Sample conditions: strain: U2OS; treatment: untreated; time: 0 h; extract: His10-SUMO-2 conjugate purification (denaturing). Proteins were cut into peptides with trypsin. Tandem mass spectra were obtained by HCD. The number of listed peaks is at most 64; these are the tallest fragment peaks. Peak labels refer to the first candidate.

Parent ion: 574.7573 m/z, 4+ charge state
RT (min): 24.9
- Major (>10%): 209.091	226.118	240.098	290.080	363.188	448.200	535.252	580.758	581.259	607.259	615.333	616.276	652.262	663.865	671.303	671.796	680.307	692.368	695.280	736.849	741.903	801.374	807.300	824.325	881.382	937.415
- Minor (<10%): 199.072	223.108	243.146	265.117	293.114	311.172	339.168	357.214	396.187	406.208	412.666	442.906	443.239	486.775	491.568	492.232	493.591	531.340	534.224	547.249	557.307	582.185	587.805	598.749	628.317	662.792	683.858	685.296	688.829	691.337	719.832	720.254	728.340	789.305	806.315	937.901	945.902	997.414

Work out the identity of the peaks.
363.188 (y3), 492.232 (y4), 652.262 (y5), 580.758 (y9^2), 616.276 (y10^2), 680.307 (y11^2), 736.849 (y12^2), 491.568 (y12^3), 801.374 (y13^2), 881.382 (y14^2), 945.902 (y15^2), 685.296 (y16^3), 243.146 (b2), 406.208 (b3), 535.252 (b4), 695.280 (b5), 824.325 (b6), 412.666 (b6^2), 937.415 (b7), 671.303 (y11-H2O^2), 671.796 (y11-NH3^2), 728.340 (y12-NH3^2), 226.118 (b2-NH3), 806.315 (b6-H2O), 807.300 (b6-NH3), 265.117 (int. YE-CO), 290.080 (int. EC(+57.02)), 293.114 (int. YE), 443.239 (int. QASR), 582.185 (int. YEC(+57.02)E), 581.259 (y9^2 13C)

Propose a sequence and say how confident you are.
1) NKYEC(+57.02)EIQASRQHC(+57.02)ESEK 99%

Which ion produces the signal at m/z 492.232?
The peak at m/z 492.232 is the ion y4, which here means the last 4 residues (ESEK), charge 1+.